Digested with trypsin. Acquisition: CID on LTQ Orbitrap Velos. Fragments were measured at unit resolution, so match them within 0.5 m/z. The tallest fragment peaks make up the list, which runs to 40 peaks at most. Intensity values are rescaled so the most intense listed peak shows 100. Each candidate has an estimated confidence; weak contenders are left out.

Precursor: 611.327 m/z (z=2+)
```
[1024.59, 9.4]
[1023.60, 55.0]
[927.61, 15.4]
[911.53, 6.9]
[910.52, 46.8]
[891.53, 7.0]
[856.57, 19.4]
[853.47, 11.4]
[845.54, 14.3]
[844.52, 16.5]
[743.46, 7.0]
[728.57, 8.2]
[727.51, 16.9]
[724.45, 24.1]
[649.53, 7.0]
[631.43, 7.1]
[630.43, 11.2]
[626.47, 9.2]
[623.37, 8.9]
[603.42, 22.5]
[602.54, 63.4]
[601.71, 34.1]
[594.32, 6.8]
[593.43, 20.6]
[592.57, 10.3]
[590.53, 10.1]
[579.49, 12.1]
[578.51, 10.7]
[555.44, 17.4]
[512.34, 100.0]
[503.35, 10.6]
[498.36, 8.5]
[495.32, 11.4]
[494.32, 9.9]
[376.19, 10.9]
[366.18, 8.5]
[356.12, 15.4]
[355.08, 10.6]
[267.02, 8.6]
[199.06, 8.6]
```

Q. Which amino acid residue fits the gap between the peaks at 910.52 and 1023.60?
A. Observed 113.08, residue mass 113.08, matched to leucine or isoleucine (L/I).

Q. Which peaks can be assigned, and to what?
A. 494.32 [y4], 623.37 [y5], 724.45 [y6], 853.47 [y7], 910.52 [y8], 1023.60 [y9], 512.34 [y9^2+], 199.06 [b2], 498.36 [b5], 891.53 [b8], 602.54 [prec-H2O^2+], 911.53 [y8 M+1], 1024.59 [y9 M+1]

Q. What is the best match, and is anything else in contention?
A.
- VVIGETEYGVR - very high

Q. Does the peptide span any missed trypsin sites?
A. No missed sites.

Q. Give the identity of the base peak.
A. The annotation at m/z 512.34 is y9^2+, which stands for the last 9 residues (IGETEYGVR), charge 2+.

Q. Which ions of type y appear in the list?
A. y4, y5, y6, y7, y8 and y9.

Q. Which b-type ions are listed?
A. b2, b5 and b8.